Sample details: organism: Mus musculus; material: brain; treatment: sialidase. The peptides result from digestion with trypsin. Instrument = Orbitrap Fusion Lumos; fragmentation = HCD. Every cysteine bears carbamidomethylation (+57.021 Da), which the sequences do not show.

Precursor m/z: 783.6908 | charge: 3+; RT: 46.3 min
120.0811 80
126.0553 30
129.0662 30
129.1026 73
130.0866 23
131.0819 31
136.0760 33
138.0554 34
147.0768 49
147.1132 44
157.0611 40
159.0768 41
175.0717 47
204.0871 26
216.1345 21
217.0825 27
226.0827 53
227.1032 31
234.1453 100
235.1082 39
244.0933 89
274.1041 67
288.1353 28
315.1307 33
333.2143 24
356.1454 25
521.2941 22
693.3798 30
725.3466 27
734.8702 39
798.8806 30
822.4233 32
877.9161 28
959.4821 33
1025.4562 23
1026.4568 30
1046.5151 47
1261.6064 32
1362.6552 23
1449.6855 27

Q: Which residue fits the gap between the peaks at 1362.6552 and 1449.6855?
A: The gap amounts to 87.0303; the matching residue is serine (S) at residue mass 87.0320.

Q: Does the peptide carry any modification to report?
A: Yes; deamidation on Q16.

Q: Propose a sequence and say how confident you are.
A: SSSADFGTFSTSQSHQ[+0.9840]TASTVSK - 99%

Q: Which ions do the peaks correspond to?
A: 120.0811: immonium F | 129.1026: y1-H2O | 130.0866: y1-NH3 | 131.0819: internal-SA-CO | 147.0768: a2 | 147.1132: y1 | 157.0611: b2-H2O | 159.0768: internal-SA | 175.0717: b2 | 216.1345: y2-H2O | 234.1453: y2 | 235.1082: internal-FS | 244.0933: b3-H2O | 274.1041: internal-SAD | 315.1307: b4-H2O | 333.2143: y3 | 521.2941: y5 | 693.3798: y7 | 725.3466: y14^2+ | 798.8806: y15^2+ | 822.4233: y8 | 877.9161: y17^2+ | 959.4821: y9 | 1046.5151: y10 | 1261.6064: y12 | 1362.6552: y13 | 1449.6855: y14

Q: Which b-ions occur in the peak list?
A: b2.

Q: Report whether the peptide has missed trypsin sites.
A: Missed sites: 0.